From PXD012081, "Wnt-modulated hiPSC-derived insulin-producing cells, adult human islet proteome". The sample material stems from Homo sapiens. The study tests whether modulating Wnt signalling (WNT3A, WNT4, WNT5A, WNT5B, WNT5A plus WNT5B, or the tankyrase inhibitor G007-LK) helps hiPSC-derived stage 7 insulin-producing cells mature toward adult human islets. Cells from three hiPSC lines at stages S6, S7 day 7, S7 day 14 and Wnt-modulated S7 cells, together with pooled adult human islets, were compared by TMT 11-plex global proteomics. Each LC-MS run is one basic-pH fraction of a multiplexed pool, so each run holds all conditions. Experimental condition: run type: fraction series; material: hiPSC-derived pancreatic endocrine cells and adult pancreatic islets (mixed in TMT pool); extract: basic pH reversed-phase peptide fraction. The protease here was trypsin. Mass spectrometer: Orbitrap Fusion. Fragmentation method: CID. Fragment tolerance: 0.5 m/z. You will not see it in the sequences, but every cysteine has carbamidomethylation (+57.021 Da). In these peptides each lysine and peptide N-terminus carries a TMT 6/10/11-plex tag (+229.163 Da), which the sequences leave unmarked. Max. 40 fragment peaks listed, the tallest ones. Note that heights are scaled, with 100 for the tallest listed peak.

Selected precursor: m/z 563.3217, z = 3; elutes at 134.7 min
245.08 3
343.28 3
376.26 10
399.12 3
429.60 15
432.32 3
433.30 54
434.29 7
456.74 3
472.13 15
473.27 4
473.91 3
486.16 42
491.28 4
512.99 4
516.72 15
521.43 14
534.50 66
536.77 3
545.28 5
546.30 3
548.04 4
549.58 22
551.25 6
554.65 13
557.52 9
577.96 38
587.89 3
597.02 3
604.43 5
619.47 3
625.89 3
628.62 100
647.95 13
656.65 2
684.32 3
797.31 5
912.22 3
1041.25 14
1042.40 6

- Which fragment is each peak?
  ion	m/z
b1	343.28
y1	376.26
y2	433.30
y2 isotope	434.29
b6++	456.74
b7++	521.43
y3	534.50
parent-H2O+++	557.52
b8++	577.96
b9-H2O++	619.47
b9++	628.62
b10-H2O++	647.95
b4	684.32
b5	797.31
b7	1041.25
b7 isotope	1042.40

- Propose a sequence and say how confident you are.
  IPEDLDEITGK (99%)